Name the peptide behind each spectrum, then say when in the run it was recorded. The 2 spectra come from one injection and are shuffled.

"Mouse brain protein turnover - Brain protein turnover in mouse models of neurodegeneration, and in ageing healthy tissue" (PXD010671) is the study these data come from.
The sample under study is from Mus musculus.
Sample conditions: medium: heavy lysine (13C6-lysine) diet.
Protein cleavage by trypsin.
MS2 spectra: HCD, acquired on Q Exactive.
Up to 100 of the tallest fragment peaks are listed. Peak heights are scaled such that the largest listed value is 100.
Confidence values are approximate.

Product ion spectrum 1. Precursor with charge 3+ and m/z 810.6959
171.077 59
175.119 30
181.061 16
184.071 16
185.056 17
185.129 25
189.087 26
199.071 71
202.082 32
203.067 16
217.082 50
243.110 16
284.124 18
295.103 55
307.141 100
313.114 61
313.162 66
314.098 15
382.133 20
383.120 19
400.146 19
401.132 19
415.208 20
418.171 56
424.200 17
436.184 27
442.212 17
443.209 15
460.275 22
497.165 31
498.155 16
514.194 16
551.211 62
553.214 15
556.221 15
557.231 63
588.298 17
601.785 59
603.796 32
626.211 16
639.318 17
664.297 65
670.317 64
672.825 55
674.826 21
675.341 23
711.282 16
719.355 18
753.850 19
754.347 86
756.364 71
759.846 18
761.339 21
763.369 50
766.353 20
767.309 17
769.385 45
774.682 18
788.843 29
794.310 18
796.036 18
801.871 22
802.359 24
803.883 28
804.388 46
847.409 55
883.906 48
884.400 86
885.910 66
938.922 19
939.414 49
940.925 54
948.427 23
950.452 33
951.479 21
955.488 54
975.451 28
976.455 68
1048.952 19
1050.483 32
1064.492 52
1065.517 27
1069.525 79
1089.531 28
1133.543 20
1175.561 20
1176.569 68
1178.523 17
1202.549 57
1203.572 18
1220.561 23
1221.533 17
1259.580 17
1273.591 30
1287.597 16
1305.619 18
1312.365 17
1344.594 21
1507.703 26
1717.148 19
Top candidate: ESNSNQC(+57.02)VYAAHNSVVIDEC(+57.02)K(+6.02)
Match confidence: 0.99
Peak annotations:
  189.087 a2
  199.071 b2-H2O
  217.082 b2
  313.114 b3-H2O
  313.162 y2
  314.098 b3-NH3
  400.146 b4-H2O
  401.132 b4-NH3
  424.200 y3-H2O
  442.212 y3
  514.194 b5-H2O
  557.231 y4
  603.796 y10^2
  639.318 y11^2
  670.317 y5
  674.826 y12^2
  756.364 y13^2
  769.385 y6
  885.910 y15^2
  940.925 y16-H2O^2
  955.488 y8
  1050.483 y18^2
  1069.525 y9
RT: 38.8 min

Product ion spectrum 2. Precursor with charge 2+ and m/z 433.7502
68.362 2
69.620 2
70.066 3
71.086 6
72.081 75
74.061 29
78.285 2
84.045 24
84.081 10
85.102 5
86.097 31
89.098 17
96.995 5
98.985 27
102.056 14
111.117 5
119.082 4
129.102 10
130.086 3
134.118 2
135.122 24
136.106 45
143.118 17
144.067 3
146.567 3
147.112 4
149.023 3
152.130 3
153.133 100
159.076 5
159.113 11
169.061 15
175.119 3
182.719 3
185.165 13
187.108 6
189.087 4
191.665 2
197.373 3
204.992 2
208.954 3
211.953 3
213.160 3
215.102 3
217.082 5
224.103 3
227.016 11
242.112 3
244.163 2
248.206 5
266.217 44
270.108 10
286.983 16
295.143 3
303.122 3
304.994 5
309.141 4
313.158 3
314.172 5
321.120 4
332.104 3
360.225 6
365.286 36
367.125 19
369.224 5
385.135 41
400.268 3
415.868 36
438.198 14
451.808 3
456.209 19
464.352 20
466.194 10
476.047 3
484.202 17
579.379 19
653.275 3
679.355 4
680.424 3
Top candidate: EGTDVVIK(+6.02)
Match confidence: 0.99
Peak annotations:
  72.081 immonium V
  74.061 immonium T
  84.045 immonium E-H2O
  86.097 immonium L/I
  102.056 a1
  135.122 y1-H2O
  136.106 y1-NH3
  153.133 y1
  159.076 a2
  169.061 b2-H2O
  185.165 int. VI-CO
  187.108 int. DV-CO
  189.087 int. TD-CO
  213.160 int. VI
  215.102 int. DV
  217.082 int. TD
  248.206 y2-H2O
  266.217 y2
  270.108 b3-H2O
  314.172 int. DVV
  360.225 y7-H2O^2
  365.286 y3
  369.224 y7^2
  385.135 b4-H2O
  464.352 y4
  484.202 b5-H2O
  579.379 y5
  680.424 y6
RT: 28.3 min